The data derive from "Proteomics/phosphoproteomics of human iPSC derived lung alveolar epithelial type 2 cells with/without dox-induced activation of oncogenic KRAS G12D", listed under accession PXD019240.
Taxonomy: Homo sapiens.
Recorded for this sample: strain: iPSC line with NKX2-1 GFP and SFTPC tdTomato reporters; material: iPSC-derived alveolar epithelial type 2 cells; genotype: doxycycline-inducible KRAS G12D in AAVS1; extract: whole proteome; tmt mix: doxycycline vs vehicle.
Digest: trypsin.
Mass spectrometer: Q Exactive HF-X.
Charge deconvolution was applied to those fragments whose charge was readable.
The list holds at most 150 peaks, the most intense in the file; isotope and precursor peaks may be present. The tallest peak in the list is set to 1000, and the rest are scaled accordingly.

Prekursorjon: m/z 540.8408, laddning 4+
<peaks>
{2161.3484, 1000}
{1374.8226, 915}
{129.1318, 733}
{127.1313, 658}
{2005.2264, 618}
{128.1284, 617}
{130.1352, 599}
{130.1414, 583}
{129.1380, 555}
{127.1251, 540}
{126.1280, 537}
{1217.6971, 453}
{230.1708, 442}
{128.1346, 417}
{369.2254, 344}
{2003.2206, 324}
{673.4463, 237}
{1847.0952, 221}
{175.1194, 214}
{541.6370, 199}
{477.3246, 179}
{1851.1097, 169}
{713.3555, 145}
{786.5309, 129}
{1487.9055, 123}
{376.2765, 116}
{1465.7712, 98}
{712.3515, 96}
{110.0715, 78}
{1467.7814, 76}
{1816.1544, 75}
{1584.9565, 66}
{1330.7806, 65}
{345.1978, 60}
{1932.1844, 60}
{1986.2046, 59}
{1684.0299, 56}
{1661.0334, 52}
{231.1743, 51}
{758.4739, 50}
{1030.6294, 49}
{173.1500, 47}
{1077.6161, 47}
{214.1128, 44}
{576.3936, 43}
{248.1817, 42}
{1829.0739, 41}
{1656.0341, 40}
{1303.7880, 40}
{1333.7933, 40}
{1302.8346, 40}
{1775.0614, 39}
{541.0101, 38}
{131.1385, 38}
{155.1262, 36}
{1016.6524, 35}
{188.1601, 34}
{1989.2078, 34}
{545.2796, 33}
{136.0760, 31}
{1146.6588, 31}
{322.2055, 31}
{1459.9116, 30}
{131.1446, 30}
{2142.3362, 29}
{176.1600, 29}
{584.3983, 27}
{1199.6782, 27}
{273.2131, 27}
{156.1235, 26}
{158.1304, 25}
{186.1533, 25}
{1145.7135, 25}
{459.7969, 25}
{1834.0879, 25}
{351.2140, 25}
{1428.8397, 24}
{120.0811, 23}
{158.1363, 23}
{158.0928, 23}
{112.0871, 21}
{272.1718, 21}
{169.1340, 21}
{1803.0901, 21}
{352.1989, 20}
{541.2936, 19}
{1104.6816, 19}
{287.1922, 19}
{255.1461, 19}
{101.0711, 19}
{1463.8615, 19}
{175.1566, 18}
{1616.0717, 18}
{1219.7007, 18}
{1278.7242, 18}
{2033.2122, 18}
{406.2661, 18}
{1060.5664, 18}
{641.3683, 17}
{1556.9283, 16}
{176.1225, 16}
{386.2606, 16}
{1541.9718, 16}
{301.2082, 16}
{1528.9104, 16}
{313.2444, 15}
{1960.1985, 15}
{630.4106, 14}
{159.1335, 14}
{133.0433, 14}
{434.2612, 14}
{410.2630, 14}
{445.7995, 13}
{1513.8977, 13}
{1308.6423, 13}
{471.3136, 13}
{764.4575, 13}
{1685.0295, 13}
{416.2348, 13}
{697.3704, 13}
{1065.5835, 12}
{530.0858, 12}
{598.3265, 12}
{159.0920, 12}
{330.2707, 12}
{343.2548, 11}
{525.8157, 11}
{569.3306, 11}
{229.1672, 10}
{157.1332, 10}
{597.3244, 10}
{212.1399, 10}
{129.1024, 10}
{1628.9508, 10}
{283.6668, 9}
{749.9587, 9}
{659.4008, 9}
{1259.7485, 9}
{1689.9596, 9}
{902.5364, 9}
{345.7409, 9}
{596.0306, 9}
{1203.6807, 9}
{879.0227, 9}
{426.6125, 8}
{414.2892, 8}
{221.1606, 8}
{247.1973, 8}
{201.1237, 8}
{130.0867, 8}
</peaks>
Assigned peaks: reporter ion at 126.13, reporter ion at 127.13, reporter ion at 127.13, reporter ion at 128.13, reporter ion at 128.13, reporter ion at 129.13, reporter ion at 129.14, reporter ion at 130.14, reporter ion at 130.14, reporter ion at 131.14, reporter ion at 131.14, cleaved tag at 230.17, cleaved tag isotope at 231.17, b1 at 345.20, y1 at 376.28, b2 at 416.23, y2 at 477.32, b3 at 545.28, y3 at 576.39, y4 at 673.45, y5 at 786.53, b4 at 902.54, b6 at 1374.82, a7 at 1459.91, b7 at 1487.91, b8 at 1584.96, y8 at 1616.07, a9 at 1656.03, b9 at 1684.03, b9 isotope at 1685.03, y10 at 1816.15
ID: (+229.16)-DAEK(+229.16)K(+229.16)DLPVTK(+229.16) 99%
Modified residues: a TMT 6/10/11-plex tag on the N-terminus, a TMT 6/10/11-plex tag on K4, a TMT 6/10/11-plex tag on K5 and a TMT 6/10/11-plex tag on K11 | Molecular formula: C86[13C]16H174N18[15N]4O27 | Calculated mass: 2159.3337 Da | Explained intensity: 56% | Bond coverage: 9 of 10 | Protein match: Phosphofurin acidic cluster sorting protein 2 (PACS2, Q86VP3) | Location: 763-773 | Measured neutral mass: 2159.334 Da | Residues the ladder does not order: K5-D6